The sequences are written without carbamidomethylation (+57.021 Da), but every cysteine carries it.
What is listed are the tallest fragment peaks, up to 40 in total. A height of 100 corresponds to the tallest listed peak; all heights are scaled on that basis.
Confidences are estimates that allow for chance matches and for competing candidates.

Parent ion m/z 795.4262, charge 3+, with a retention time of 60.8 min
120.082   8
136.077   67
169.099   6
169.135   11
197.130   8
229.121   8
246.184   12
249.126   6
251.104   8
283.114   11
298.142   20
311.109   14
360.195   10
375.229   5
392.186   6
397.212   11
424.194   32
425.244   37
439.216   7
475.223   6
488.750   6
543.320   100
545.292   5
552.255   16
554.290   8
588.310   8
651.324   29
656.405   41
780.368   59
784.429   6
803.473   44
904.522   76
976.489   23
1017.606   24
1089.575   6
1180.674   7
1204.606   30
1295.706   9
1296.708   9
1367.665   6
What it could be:
- M(ox)YIQVEPVLDYLTFLPAEVK | 99%
Modified residues: oxidation on M1; Chemical formula: C113H174N22O32S; Calculated mass: 2383.2385 Da; Matched intensity: 94%; Neutral mass: 2383.257 Da
Annotated peaks:
120.082   8 = immonium F
136.077   67 = immonium Y
169.099   6 = internal PA
169.135   11 = internal PV-28
197.130   8 = internal PV
229.121   8 = internal VE
246.184   12 = y2
249.126   6 = internal TF
251.104   8 = unknown
283.114   11 = a2
298.142   20 = internal PAE
311.109   14 = b2
360.195   10 = b3-64
375.229   5 = y3
392.186   6 = internal LDY
397.212   11 = internal PAEV
424.194   32 = b3
425.244   37 = internal VEPV
439.216   7 = unknown
475.223   6 = unknown
488.750   6 = unknown
543.320   100 = y5
545.292   5 = unknown
552.255   16 = b4
554.290   8 = unknown
588.310   8 = internal PVLDY
651.324   29 = b5
656.405   41 = y6
780.368   59 = b6
784.429   6 = unknown
803.473   44 = y7
904.522   76 = y8
976.489   23 = b8
1017.606   24 = y9
1089.575   6 = b9
1180.674   7 = y10
1204.606   30 = b10
1295.706   9 = y11
1296.708   9 = y11 13C
1367.665   6 = b11

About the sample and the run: Sample origin: Homo sapiens. Proteins were cut into peptides with trypsin. Fragment ions were generated by HCD.